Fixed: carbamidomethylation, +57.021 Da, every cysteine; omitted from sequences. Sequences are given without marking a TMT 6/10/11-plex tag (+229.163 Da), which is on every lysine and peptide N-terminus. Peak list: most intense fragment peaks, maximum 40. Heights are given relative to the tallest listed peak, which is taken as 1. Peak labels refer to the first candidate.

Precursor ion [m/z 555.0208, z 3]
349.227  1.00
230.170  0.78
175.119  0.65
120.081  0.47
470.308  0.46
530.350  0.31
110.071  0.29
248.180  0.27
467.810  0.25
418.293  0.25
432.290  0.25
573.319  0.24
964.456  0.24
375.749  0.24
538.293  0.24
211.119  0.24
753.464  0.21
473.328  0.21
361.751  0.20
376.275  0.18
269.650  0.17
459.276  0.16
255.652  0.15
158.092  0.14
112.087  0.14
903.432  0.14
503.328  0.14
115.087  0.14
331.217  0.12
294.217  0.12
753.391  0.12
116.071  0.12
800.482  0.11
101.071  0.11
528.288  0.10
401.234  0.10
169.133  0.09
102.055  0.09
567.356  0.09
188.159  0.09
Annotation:
- 376.275: y(1) +K
- 473.328: y(2) +P
- 530.350: y(3) +G
- 800.482: y(6) +AAQ
- 294.217: b(1)(2+) +K
- 375.749: b(2)(2+) +Y
- 432.290: b(3)(2+) +I
- 467.810: b(4)(2+) +A
- 503.328: b(5)(2+) +A
- 567.356: b(6)(2+) +Q
- 101.071: imm. Q
- 230.170: cleaved tag
Best hit: KYIAAQGPK
Probability: 0.99
Modifications: only the fixed ones
Elemental formula: C69[13C]12H134N15[15N]3O18
Precursor error: -1.9 ppm
Bond coverage: 8 of 8
Protein match: Receptor-type tyrosine-protein phosphatase C (ptprc, I3JV28)
Order not shown by the fragments: none

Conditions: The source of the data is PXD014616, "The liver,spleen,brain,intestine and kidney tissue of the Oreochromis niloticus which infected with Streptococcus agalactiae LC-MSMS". Biological source: Oreochromis niloticus niloticus. Enzyme used for proteolysis: trypsin. Fragmentation: HCD; instrument: Q Exactive.